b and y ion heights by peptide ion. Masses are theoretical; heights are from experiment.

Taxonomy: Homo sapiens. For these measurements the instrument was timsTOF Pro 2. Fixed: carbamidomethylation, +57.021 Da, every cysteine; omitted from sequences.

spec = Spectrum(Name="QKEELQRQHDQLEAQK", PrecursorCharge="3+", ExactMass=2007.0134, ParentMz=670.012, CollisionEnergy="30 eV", masses=[456.749, 690.853, 716.394, 756.389, 811.916, 831.421, 831.913, 876.437], heights=[6, 49, 34, 100, 55, 79, 78, 62], assignment=["b_7²⁺", "y_11²⁺", "y_6", "b_6", "y_13²⁺", "y_7", "b_13²⁺", "y_14²⁺"])

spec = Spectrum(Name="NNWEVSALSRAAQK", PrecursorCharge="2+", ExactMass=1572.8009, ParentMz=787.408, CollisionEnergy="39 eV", masses=[415.172, 544.215, 573.347, 643.283, 660.379, 773.463, 801.353, 844.500, 931.532, 1030.600, 1159.643, 1228.607, 1427.703], heights=[26, 7, 26, 45, 20, 43, 14, 100, 61, 37, 37, 26, 33], assignment=["b_3", "b_4", "y_5", "b_5", "y_6", "y_7", "b_7", "y_8", "y_9", "y_10", "y_11", "b_11", "b_13"])

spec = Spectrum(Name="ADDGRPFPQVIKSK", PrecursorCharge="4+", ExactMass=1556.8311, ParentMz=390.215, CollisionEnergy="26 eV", masses=[234.145, 302.098, 362.240, 475.324, 515.221, 574.392, 702.451, 759.342, 799.504], heights=[100, 72, 72, 82, 50, 73, 87, 57, 35], assignment=["y_2", "b_3", "y_3", "y_4", "b_5", "y_5", "y_6", "b_7", "y_7"])

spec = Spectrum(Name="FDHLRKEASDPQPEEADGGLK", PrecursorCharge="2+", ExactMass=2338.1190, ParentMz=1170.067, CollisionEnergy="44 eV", masses=[689.346, 997.521, 1140.553, 1199.580, 1424.692], heights=[59, 87, 100, 87, 72], assignment=["y_7", "b_8", "y_11", "b_10", "b_12"])